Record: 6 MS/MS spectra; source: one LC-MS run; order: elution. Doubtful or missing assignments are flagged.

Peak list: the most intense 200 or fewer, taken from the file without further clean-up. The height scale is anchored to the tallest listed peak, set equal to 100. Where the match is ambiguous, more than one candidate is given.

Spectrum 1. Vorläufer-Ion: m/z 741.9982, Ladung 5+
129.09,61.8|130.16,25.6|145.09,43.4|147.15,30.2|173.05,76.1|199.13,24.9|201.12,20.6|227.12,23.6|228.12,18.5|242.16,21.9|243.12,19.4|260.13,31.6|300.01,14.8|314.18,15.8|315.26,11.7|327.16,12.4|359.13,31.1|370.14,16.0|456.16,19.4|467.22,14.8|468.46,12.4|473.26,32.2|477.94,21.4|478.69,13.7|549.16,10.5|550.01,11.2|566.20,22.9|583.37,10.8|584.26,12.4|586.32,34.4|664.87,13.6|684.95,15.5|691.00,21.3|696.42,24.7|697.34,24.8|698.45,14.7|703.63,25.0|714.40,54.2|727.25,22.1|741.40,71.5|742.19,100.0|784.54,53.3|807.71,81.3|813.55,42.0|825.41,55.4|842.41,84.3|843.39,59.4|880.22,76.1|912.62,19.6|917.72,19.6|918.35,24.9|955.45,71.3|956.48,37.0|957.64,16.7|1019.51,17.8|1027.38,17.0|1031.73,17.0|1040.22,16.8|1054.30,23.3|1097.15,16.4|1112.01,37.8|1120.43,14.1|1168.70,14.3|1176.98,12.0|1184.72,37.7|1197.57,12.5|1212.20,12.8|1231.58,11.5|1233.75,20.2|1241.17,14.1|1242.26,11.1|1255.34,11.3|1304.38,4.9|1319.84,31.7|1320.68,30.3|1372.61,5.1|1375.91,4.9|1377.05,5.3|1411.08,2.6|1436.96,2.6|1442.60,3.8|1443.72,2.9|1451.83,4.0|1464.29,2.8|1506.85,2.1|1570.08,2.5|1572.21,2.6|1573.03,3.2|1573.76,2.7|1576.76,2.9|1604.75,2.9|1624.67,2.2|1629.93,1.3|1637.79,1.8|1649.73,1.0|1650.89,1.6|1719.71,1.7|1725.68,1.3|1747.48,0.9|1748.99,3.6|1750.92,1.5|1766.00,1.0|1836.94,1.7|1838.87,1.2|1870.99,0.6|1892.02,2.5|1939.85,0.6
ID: TAVSNKPAQGIGKKPATVGN(deam)GEDESAELIQQINVLK - likely
Marked peaks:
| m/z | ion |
|---|---|
| 129.09 | y1-H2O |
| 145.09 | a2 |
| 147.15 | y1 |
| 173.05 | b2 |
| 242.16 | y2-H2O |
| 260.13 | y2 |
| 359.13 | b4 or y3 |
| 456.16 | b5-NH3 or y4-NH3 |
| 473.26 | y4 |
| 477.94 | b10^2 |
| 478.69 | y8^2 |
| 584.26 | b6-NH3 |
| 586.32 | y5 |
| 691.00 | b14^2 |
| 696.42 | y6-H2O |
| 697.34 | y6-NH3 |
| 698.45 | y6-NH3 isotope |
| 714.40 | y6 |
| 784.54 | b24^3 |
| 813.55 | b25^3 |
| 825.41 | b17^2 or y7-NH3 |
| 842.41 | y7 |
| 880.22 | b27^3 |
| 955.45 | y8 |
| 956.48 | y8 isotope |
| 1054.30 | b22^2 |
| 1112.01 | b23^2 |
| 1197.57 | y10 |
| 1255.34 | b26^2 |
| 1319.84 | b27^2 |
| 1377.05 | y26^2 |
| 1748.99 | b18 |

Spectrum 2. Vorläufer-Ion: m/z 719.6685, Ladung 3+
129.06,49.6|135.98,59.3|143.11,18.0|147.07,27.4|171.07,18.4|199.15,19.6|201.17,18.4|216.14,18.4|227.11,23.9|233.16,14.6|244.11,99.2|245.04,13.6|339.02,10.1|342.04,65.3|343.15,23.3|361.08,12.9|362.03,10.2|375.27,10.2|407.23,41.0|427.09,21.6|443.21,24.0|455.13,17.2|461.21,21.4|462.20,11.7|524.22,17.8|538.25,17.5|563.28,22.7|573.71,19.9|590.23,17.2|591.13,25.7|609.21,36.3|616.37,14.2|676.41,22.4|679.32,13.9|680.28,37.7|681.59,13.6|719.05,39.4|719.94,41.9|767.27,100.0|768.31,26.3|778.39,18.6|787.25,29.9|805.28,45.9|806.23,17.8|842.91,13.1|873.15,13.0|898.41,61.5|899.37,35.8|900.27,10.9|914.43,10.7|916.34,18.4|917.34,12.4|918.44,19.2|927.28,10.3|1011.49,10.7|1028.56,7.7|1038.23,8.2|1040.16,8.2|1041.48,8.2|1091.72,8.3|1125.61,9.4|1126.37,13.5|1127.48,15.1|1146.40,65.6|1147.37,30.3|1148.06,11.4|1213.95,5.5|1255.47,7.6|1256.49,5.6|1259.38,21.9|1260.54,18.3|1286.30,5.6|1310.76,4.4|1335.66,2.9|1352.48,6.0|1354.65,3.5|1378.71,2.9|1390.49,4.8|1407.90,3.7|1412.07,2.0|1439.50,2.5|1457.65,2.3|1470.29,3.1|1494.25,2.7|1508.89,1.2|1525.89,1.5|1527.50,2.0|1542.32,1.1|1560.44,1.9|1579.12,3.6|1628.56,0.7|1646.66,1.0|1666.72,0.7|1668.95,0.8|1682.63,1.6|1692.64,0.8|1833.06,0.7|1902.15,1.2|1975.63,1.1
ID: no peptide assigned

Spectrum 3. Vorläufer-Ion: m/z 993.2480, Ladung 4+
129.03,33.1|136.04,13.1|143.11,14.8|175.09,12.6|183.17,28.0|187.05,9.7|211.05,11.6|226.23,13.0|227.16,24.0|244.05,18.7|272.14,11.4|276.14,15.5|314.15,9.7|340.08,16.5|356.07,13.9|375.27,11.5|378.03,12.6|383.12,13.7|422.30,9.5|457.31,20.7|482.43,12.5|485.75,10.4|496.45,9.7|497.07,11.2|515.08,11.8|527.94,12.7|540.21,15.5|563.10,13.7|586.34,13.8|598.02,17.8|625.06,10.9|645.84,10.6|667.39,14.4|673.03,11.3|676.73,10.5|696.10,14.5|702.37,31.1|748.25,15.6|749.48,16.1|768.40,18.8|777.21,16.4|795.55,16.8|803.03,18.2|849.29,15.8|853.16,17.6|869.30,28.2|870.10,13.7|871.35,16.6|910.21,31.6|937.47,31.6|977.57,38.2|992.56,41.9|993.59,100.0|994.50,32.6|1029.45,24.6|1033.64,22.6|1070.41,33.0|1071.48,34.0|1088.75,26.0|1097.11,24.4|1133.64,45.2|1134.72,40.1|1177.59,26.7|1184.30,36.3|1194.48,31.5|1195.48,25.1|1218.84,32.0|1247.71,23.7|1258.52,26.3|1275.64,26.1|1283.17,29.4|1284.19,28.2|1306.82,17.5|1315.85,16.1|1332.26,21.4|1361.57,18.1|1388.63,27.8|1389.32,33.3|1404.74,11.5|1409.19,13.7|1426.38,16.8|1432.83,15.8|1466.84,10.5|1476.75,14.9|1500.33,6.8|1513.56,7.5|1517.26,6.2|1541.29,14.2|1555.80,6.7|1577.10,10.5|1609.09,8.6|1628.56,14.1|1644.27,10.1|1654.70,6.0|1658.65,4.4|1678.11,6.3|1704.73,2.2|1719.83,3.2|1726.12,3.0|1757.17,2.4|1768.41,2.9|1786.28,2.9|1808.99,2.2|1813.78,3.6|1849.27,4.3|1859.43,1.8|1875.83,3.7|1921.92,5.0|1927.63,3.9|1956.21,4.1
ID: SRGMGTVTFEQPIEAVQAISMFNGQFLFDRPMHVK selected as M+1 - likely; SRGMGTVTFEQPIEAVQAISMFN(deam)GQFLFDRPMHVK - long shot
Marked peaks (best match):
| m/z | ion |
|---|---|
| 129.03 | y1-H2O |
| 226.23 | b2-H2O |
| 244.05 | b2 |
| 383.12 | y3 |
| 598.02 | b11^2 |
| 749.48 | y6-H2O |
| 803.03 | b15^2 |
| 937.47 | b9 |
| 1029.45 | y8 |
| 1133.64 | y19^2 |
| 1194.48 | b11 |
| 1195.48 | b11 isotope |
| 1218.84 | y21^2 |
| 1283.17 | y22^2 |
| 1388.63 | y24^2 |
| 1404.74 | b13 |
| 1517.26 | y26^2 |
| 1813.78 | b17-H2O |

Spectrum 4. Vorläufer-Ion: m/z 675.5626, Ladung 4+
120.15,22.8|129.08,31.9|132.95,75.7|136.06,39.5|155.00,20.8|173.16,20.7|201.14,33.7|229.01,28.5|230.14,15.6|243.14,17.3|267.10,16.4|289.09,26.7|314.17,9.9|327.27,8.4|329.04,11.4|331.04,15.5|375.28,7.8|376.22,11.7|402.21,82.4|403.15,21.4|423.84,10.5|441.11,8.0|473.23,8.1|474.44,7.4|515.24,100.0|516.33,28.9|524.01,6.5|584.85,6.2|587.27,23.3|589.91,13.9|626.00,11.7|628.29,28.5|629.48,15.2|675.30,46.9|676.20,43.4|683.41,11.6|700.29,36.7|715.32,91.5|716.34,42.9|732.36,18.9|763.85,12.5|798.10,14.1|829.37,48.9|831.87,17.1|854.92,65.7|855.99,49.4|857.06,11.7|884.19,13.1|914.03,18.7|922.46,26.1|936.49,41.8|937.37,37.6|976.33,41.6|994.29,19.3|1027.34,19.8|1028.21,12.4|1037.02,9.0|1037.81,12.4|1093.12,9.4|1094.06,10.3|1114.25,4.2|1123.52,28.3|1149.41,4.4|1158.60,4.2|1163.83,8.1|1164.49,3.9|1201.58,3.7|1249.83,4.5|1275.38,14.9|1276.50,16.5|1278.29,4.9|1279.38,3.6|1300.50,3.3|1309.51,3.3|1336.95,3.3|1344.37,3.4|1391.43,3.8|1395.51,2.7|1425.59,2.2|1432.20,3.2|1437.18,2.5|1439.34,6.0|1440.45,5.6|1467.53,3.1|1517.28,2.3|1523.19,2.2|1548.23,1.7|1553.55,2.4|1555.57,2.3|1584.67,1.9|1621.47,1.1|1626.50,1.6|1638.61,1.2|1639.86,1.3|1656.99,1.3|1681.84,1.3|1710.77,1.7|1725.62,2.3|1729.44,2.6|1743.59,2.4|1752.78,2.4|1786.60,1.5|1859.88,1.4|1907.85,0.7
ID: CCTKPE(-h2o)SERM(ox)PCTEDYLSLILNR - long shot; CCTKPESERM(ox)PCT(-h2o)EDYLSLILNR - long shot; CCTKPESERM(ox)PCTED(-h2o)YLSLILNR - long shot; CCTKPESE(-h2o)RM(ox)PCTEDYLSLILNR - long shot
Marked peaks (best match):
| m/z | ion |
|---|---|
| 136.06 | imm. Y |
| 267.10 | b5^2 |
| 289.09 | y2 |
| 402.21 | y3 |
| 403.15 | y3 isotope |
| 515.24 | y4 |
| 516.33 | y4 isotope |
| 628.29 | y5 |
| 629.48 | y5 isotope |
| 715.32 | y6 |
| 716.34 | y6 isotope |
| 798.10 | y20^3 |
| 831.87 | y21^3 |
| 854.92 | b15^2 |
| 936.49 | b16^2 |
| 1027.34 | b18-H2O^2 |
| 1093.12 | b19^2 |
| 1123.52 | y19-H2O^2 |
| 1149.41 | b20^2 |

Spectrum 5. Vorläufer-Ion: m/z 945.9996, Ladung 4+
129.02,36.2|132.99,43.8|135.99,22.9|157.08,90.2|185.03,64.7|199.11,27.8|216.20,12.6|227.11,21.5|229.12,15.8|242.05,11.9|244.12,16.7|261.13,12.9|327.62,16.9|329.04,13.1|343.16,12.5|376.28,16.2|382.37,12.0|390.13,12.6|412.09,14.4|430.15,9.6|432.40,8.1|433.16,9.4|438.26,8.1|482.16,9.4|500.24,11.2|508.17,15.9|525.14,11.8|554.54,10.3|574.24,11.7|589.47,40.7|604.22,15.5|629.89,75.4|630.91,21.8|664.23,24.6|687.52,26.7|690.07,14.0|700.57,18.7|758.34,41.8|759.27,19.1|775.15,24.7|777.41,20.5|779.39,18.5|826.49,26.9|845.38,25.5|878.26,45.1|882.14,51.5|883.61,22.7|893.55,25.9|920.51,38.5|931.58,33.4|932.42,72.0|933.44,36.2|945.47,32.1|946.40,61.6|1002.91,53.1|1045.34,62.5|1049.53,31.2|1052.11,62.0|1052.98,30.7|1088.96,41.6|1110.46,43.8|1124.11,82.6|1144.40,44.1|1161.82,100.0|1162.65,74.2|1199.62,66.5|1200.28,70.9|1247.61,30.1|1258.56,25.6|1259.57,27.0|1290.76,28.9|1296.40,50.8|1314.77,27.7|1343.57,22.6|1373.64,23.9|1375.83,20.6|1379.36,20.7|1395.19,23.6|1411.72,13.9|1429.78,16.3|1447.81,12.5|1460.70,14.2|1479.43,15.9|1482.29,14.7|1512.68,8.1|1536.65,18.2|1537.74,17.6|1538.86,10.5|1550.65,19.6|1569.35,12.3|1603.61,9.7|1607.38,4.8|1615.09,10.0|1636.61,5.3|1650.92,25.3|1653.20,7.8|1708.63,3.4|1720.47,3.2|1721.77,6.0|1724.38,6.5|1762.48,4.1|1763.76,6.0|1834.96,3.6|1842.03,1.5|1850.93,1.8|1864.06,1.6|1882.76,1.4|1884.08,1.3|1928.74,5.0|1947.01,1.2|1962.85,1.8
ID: ALLDSQFSYQHAIEESVVLIYDPIKTSQGSLSLK selected as M+1 - very likely
Marked peaks:
| m/z | ion |
|---|---|
| 129.02 | y1-H2O |
| 135.99 | imm. Y |
| 157.08 | a2 |
| 185.03 | b2 |
| 482.16 | b5-H2O |
| 500.24 | b5 |
| 525.14 | y10^2 |
| 604.22 | y6 |
| 629.89 | y12^2 |
| 687.52 | y13^2 |
| 758.34 | b7-NH3 |
| 759.27 | b7-NH3 isotope |
| 845.38 | b8-NH3 |
| 882.14 | y16^2 |
| 920.51 | y9 |
| 931.58 | y17^2 |
| 1002.91 | y27^3 |
| 1088.96 | y20^2 |
| 1161.82 | y11 |
| 1162.65 | y11 isotope |
| 1199.62 | y32^3 |
| 1258.56 | y12 |
| 1290.76 | b11 |
| 1343.57 | b12-H2O |
| 1373.64 | y13 |
| 1536.65 | y14 |
| 1537.74 | y14 isotope |
| 1603.61 | b14 |
| 1708.63 | b31-H2O^2 |

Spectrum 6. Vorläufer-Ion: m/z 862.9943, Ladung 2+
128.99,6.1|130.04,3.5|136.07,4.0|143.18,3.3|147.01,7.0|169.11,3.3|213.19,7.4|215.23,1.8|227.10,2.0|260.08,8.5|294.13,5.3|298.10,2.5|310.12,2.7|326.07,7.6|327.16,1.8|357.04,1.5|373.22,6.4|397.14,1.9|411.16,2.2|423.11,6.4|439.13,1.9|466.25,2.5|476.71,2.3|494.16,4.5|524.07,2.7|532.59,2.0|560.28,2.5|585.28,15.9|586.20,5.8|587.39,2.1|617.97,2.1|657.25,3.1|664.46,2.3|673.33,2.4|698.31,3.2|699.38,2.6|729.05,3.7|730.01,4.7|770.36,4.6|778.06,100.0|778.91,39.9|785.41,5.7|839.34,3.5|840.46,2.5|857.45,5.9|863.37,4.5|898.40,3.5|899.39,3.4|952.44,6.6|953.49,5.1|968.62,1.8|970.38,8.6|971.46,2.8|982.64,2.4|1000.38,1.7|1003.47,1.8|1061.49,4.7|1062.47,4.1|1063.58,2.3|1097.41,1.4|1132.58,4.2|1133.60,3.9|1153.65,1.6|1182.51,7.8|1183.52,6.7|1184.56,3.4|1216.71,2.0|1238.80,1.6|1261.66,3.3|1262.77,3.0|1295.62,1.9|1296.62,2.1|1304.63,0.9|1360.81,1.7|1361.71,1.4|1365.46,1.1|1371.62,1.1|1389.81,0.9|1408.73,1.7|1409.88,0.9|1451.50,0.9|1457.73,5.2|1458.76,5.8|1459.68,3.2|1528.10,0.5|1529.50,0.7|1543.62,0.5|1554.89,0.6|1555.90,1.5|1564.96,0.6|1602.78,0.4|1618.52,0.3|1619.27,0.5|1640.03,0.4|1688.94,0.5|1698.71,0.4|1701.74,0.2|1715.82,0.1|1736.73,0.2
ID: GLPPVQ(deam)AYLSIPDIIK - near certain
Marked peaks:
| m/z | ion |
|---|---|
| 128.99 | y1-H2O |
| 136.07 | imm. Y |
| 143.18 | a2 |
| 147.01 | y1 |
| 260.08 | y2 |
| 373.22 | y3 |
| 585.28 | y5 |
| 586.20 | y5 isotope |
| 698.31 | y6 |
| 778.06 | y14^2 |
| 785.41 | y7 |
| 898.40 | y8 |
| 1061.49 | y9 |
| 1132.58 | y10 |
| 1261.66 | y11 |
| 1262.77 | y11 isotope |
| 1457.73 | y13 |
| 1458.76 | y13 isotope |

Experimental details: Material from Xenopus laevis was analysed. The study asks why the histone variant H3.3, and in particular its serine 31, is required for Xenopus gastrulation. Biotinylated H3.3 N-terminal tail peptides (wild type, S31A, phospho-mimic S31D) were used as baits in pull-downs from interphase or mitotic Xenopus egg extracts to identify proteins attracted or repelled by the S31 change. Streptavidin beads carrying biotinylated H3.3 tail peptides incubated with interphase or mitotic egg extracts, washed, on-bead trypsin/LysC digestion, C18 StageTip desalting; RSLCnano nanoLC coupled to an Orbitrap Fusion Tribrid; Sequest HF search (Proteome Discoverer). Conditions of this sample: material: egg extract; extract: biotinylated H3.3 N-terminal tail peptide pull-down, streptavidin beads. The proteins underwent trypsin digestion. Ion dissociation was performed by HCD. MS2 resolution: low (0.5 m/z tolerance).